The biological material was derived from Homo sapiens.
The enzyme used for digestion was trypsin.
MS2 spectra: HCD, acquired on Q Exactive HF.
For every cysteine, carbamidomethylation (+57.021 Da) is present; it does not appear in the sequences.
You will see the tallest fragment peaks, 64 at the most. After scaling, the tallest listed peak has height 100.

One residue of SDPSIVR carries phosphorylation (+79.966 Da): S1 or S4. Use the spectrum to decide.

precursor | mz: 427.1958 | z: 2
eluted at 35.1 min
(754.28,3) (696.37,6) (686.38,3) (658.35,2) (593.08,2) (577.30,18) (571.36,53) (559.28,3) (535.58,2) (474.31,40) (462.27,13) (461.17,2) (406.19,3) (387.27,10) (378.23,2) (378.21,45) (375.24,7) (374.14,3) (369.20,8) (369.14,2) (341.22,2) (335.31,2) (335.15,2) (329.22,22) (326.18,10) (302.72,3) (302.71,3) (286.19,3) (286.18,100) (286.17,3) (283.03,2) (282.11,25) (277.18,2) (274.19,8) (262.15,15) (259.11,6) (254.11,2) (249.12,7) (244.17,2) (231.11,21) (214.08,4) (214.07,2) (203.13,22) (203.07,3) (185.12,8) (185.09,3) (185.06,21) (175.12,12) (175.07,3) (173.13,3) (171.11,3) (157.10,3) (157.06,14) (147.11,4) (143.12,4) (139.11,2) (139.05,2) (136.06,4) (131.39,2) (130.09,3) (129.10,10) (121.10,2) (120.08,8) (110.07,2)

The site that agrees with y5++ at 286.18, y4 at 474.31 and y5 at 571.36 is S1 and not S4. Site: S1. Peptide: S[Phospho]DPSIVR.

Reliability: near certain
Peaks accounted for: int PS-CO (157.10) | y1 (175.12) | b2-H3PO4 (185.06) | int PS (185.09) | y2 (274.19) | y5-H2O++ (277.18) | b3-H3PO4 (282.11) | b2 (283.03) | y5++ (286.18) | b4-H3PO4 (369.14) | p-H3PO4++ (378.21) | y3 (387.27) | y4 (474.31) | y5 (571.36) | y6 (686.38)